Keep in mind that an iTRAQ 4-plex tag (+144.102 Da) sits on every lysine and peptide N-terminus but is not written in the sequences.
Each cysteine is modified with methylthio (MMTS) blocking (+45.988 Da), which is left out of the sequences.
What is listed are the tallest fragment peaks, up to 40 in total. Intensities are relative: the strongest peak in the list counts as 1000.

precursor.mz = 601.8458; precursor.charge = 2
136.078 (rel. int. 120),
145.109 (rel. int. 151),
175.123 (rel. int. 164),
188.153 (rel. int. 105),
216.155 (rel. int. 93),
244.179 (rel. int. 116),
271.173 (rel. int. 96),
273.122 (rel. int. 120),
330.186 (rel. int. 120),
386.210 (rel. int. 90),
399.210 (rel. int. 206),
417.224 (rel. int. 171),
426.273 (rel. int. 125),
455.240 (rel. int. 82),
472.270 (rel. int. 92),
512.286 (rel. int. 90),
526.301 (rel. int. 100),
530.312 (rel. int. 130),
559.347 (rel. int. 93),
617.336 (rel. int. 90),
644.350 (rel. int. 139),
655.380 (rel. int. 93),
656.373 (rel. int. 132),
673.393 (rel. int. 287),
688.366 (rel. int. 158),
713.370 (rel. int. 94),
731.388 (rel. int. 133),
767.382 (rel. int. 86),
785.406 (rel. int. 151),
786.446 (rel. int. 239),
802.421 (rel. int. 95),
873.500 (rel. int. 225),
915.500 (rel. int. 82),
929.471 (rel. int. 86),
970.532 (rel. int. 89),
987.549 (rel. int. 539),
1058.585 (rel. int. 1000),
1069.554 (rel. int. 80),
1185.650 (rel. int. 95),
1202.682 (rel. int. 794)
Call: ANSINSALLR [confident, 99%]
Chemical formula: C48[13C]3H91N16[15N]O16 | Monoisotopic mass: 1201.6901 Da | Mass error: -10.8 ppm | Matched intensity: 46% | Backbone bonds with an ion: 8 of 9
Fragment ions: 559.347 y5 | 673.393 y6 | 873.500 y8 | 987.549 y9 | 330.186 b2 | 417.224 b3 | 530.312 b4 | 644.350 b5 | 731.388 b6 | 802.421 b7 | 915.500 b8 | 271.173 y2-NH3 | 655.380 y6-H2O | 656.373 y6-NH3 | 970.532 y9-NH3 | 399.210 b3-H2O | 512.286 b4-H2O | 713.370 b6-H2O | 785.406 b7-NH3 | 188.153 a1 | 145.109 whole tag

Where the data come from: The sample derives from Acidithiobacillus ferrooxidans ATCC 53993. Peptides were generated by digestion with trypsin. MS/MS acquired on TripleTOF 5600.